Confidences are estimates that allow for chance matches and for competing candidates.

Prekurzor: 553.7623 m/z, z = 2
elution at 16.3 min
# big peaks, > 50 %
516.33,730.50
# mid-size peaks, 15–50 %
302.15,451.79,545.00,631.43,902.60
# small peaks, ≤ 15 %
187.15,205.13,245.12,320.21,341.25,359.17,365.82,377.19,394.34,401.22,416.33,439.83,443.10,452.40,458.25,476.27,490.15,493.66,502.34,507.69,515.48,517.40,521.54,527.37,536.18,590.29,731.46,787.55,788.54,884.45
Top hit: [TMT6plex]-DATNVGDEG, almost certain
PTMs: a TMT 6/10/11-plex tag on the N-terminus; Molecular formula: C41[13C]4H72N11[15N]O20; Precursor mass error: +0.9 ppm; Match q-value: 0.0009; Observed mass: 1105.510 Da; Residues whose order the peaks leave open: D1-A2, E8-G9
Peak identities:
y2 205.13
y3 320.21
y4 377.19
y5 476.27
y6 590.29
b2 416.33
b3 517.40
b4 631.43
b5 730.50
b6 787.55
b7 902.60
y2-H2O 187.15
y3-H2O 302.15
y4-H2O 359.17
y5-H2O 458.25
parent-H2O++ 545.00
b5 13C 731.46
b6 13C 788.54

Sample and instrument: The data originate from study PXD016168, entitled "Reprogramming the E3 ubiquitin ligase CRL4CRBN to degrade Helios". The specimen is from Homo sapiens. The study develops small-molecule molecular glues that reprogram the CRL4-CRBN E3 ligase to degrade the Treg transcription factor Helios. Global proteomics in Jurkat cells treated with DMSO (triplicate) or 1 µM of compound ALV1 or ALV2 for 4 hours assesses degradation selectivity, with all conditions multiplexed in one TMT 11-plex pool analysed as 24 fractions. Experimental condition: run type: fraction series; strain: Jurkat; material: cells; health: T-cell acute lymphoblastic leukemia cell line; time: 4 hours; tmt channels: vehicle (DMSO) x3, ALV1 1 µM, ALV2 1 µM; fraction: 21. The digest was prepared with trypsin. For these measurements the instrument was Orbitrap Fusion Lumos and fragmentation was done by CID. Low-resolution MS/MS; allow 0.5 m/z on fragment masses.